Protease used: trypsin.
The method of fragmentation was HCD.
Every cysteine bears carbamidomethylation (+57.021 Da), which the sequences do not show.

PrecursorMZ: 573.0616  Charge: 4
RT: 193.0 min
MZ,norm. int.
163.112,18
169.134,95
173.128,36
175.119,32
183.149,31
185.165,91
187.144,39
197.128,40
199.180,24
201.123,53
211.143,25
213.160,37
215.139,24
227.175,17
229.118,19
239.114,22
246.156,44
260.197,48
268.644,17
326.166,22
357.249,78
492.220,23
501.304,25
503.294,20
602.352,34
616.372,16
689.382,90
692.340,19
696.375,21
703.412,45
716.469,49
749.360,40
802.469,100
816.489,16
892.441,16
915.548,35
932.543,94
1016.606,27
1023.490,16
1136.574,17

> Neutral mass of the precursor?
The value is 2288.217 Da, the product of (m/z − 1.00728) and 4.

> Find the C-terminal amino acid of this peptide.
Lysine [K].

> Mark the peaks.
| m/z | ion |
|---|---|
| 260.197 | y2 +LK |
| 357.249 | y3 +P |
| 501.304 | y5 +GS |
| 602.352 | y6 +T |
| 689.382 | y7 +S |
| 802.469 | y8 +L |
| 915.548 | y9 +I |
| 1016.606 | y10 +T |
| 197.128 | b2 +PV |
| 326.166 | b3 +E |
| 892.441 | b8 |
| 1023.490 | b9 +M |
| 1136.574 | b10 +L |
| 169.134 | a2 |
| 173.128 | internal SL-CO |
| 183.149 | internal PL-CO |
| 187.144 | internal TI-CO |
| 199.180 | internal IL-CO |
| 201.123 | internal SL |
| 211.143 | internal PL |
| 215.139 | internal TI |
| 227.175 | internal IL |
| 229.118 | internal VE |
| 239.114 | internal TH |

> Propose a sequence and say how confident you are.
  PVETHSLQMLHTILSTGSPLK | near certain, 99%

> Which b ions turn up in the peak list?
b2, b3, b8, b9 and b10.